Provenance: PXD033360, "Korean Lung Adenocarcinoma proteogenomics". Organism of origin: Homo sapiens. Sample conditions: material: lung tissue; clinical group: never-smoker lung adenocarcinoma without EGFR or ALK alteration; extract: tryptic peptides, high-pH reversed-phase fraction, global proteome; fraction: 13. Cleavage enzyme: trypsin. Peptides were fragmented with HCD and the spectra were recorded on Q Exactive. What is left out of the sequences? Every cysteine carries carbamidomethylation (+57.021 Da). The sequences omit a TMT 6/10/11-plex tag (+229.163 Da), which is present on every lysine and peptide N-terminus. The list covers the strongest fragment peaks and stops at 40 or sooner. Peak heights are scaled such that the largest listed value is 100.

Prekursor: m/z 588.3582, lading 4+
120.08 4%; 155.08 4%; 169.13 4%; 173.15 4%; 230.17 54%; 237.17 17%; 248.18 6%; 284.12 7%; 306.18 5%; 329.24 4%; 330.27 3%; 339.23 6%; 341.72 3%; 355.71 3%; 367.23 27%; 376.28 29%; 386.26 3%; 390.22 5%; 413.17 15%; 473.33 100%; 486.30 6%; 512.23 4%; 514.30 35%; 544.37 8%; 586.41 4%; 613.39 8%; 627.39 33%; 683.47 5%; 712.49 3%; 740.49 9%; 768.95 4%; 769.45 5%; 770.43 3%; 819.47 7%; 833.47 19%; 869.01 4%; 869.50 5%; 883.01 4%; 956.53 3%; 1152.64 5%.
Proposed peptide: HFPVSVKPGEEVIPK [0.99]
Theoretical neutral mass: 2349.4029 Da
Precursor neutral mass: 2349.404 Da
Residues whose order the peaks leave open: S5-K7, P8-E10
Peak annotations:
473.33 → y2
230.17 → intact tag
514.30 → b2
627.39 → b7(2+)
376.28 → y1
367.23 → b1
833.47 → b11(2+)
237.17 → y2(2+)
413.17 → int(PGEE)
740.49 → int(PVSVK)
544.37 → int(SVK)
284.12 → int(PGE)
339.23 → a1
486.30 → a2
769.45 → b10(2+) M+1
390.22 → b5-H2O(2+)
306.18 → b3(2+)
120.08 → imm. F
883.01 → b12(2+)
586.41 → y3
512.23 → int(PGEEV)
155.08 → int(PG)
768.95 → b10(2+)
355.71 → b4(2+)